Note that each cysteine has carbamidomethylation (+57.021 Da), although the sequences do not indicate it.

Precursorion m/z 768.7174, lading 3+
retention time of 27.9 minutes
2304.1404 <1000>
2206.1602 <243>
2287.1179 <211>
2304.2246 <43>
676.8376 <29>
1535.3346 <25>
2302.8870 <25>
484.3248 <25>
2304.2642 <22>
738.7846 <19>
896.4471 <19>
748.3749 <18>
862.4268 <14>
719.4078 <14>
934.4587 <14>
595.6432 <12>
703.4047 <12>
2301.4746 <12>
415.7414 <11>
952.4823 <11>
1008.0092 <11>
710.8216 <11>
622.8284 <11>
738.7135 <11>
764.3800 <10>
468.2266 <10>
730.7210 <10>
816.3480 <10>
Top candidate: QEEKPKPDPVLKS[+79.9663]PS[+79.9663]PVLR
Estimated confidence: 60%
Alternative assignments: -
Annotation: 484.3248: y_4; 748.3749: y_6; 676.8376: y_11^2+; 952.4823: b_8; 934.4587: b_8-H2O; 468.2266: b_8-NH3^2+; 622.8284: b_11-NH3^2+; 2304.1404: prec

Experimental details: The sample derives from Homo sapiens. Sample conditions: strain: HEK293T; material: cell lysate; extract: TiO2 phosphopeptide enrichment. enzyme=trypsin.